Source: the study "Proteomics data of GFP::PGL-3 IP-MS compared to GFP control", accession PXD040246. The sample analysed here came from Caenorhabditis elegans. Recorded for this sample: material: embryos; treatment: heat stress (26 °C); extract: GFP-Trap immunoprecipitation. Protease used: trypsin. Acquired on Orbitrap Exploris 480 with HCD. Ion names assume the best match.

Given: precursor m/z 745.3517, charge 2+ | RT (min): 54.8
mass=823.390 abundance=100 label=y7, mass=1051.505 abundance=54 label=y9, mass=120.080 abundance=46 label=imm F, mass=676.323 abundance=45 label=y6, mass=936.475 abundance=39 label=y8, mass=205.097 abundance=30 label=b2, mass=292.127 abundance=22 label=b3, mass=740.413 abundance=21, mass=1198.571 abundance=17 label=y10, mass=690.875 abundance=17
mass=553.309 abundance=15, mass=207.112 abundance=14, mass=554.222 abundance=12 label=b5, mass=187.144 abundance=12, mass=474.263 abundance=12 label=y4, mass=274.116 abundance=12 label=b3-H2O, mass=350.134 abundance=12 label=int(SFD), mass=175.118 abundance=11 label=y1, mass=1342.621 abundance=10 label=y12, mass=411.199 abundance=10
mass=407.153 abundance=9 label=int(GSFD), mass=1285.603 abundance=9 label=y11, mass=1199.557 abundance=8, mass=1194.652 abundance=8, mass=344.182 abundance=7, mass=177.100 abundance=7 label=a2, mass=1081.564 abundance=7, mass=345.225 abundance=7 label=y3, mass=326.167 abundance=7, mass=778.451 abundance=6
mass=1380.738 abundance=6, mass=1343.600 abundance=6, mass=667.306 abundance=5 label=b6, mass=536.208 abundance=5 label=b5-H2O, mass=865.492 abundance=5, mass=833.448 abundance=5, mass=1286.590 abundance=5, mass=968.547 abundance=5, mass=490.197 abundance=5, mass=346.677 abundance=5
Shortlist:
* FGSFDIFSDEAVR	confident
Mods: none | Calculated monoisotopic mass: 1488.6885 Da | Error: +0.2 ppm | Cleavages seen: 10 of 12 | From protein: Glutaredoxin 3 (glrx-3, H2KZJ5) | Residues the ladder does not order: S8-D9, A11-V12